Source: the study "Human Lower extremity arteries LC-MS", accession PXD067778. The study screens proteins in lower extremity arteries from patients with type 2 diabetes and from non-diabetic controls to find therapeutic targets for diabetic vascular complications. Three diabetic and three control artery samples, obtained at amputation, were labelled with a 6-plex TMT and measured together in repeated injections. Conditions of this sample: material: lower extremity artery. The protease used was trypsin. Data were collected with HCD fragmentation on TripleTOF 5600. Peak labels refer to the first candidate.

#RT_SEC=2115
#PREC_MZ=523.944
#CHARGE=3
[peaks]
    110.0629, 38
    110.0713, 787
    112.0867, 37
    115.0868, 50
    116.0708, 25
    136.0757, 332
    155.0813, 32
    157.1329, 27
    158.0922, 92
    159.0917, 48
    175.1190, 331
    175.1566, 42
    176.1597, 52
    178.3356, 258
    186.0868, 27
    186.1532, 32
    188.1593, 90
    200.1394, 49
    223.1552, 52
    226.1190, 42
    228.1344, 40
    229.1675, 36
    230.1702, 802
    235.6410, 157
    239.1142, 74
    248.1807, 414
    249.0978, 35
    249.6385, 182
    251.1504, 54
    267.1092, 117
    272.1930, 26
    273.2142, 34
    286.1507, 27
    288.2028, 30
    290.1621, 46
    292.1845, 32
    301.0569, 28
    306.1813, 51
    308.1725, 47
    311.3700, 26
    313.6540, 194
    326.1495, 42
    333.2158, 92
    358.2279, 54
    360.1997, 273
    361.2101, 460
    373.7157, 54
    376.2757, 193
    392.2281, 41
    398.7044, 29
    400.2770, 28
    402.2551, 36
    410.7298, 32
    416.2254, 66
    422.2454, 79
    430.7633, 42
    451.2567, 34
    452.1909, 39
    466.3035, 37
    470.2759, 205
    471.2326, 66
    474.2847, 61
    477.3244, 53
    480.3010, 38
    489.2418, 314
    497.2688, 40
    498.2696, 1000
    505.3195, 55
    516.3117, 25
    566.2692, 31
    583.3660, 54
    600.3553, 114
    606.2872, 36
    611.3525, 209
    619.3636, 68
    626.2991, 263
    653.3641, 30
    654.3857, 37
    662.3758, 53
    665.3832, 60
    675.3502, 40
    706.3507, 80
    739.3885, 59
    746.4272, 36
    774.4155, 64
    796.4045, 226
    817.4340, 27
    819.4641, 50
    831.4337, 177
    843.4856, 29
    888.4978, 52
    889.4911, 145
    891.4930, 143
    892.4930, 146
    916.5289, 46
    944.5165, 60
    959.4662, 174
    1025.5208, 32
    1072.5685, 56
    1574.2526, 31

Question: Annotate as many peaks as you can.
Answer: 175.1190 = y(1) +R, 360.1997 = y(3) +GQ, 489.2418 = y(4) +E, 626.2991 = y(5) +H, 313.6540 = y(5)++, 739.3885 = y(6) +L, 796.4045 = y(7) +G, 398.7044 = y(7)++, 959.4662 = y(8) +Y, 361.2101 = b(1) +[+229.1629]-M, 498.2696 = b(2) +H, 249.6385 = b(2)++, 611.3525 = b(3) +L, 306.1813 = b(3)++, 774.4155 = b(4) +Y, 831.4337 = b(5) +G, 416.2254 = b(5)++, 944.5165 = b(6) +L, 158.0922 = y(1)-NH3, 286.1507 = y(2)-NH3, 471.2326 = y(4)-H2O, 333.2158 = a(1), 470.2759 = a(2), 583.3660 = a(3), 746.4272 = a(4), 916.5289 = a(6), 186.0868 = internal GQ, 223.1552 = internal HL-CO, 239.1142 = internal HE-CO, 249.0978 = internal HE-H2O, 251.1504 = internal HL, 267.1092 = internal HE, 308.1725 = internal GLH, 452.1909 = internal HEGQ, 110.0713 = imm H, 112.0867 = imm R-NH3, 136.0757 = imm Y, 230.1702 = intact tag

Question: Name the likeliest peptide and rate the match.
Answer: [+229.1629]-MHLYGLHEGQR, secure

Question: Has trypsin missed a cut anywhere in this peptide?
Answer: No missed sites.

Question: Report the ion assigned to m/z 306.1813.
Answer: The peak at m/z 306.1813 belongs to b(3)++, i.e. the first 3 residues (MHL), charge 2+.

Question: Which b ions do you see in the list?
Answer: b1, b2, b3, b4, b5 and b6.

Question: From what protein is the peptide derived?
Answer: Tenascin-X (TNXB, P22105), residues 1438 to 1448.